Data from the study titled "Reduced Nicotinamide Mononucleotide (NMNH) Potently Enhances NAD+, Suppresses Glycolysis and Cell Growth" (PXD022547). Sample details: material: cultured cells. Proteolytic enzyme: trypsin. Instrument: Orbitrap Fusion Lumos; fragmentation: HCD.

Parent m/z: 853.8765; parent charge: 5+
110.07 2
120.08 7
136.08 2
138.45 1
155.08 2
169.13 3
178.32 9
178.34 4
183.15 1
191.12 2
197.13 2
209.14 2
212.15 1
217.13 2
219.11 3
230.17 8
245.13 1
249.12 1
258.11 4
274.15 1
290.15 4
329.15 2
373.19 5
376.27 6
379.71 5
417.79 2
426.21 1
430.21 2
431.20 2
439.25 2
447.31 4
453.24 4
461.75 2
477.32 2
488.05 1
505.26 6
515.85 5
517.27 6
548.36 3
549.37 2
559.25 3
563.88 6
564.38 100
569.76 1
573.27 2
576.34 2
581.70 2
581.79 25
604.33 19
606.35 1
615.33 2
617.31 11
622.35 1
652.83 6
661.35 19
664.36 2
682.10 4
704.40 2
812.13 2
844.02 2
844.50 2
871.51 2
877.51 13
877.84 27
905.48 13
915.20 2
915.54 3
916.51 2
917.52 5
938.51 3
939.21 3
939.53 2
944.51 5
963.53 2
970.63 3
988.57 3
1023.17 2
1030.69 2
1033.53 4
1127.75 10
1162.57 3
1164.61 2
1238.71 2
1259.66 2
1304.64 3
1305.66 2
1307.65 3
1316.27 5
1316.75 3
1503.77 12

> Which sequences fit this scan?
[TMT6plex]-GSMVGPFQEAAFALPVSGMDK[TMT6plex]PVFTDPPVK[TMT6plex]TK[TMT6plex] (prob. 99%)

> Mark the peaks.
120.08 imm(F), 155.08 internal GP, 169.13 internal PV-CO, 191.12 internal AF-CO, 197.13 internal PV, 217.13 internal PF-CO, 219.11 internal AF, 230.17 whole tag, 245.13 internal PF, 249.12 internal FT, 258.11 internal QE, 290.15 internal AAF, 329.15 internal QEA, 373.19 internal PFQ, 376.27 y1, 417.79 y3++, 430.21 internal GPFQ, 477.32 y2, 505.26 b3, 515.85 y5++, 564.38 y6++, 604.33 b4, 661.35 b5, 682.10 y12+++, 812.13 y16+++, 877.51 y18+++, 877.84 y18+++ isotope, 905.48 b7, 915.20 y19+++, 915.54 y19+++ isotope, 1030.69 y5, 1033.53 b8, 1127.75 y6, 1162.57 b9, 1304.64 b11, 1503.77 b25-NH3++

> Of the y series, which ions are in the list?
y1, y2, y3, y5, y6, y12, y16, y18 and y19.

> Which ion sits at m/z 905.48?
mz=905.48; ion=b7; description=the first 7 residues (GSMVGPF), charge 1+

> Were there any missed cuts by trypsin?
Uncut after K30; total 1.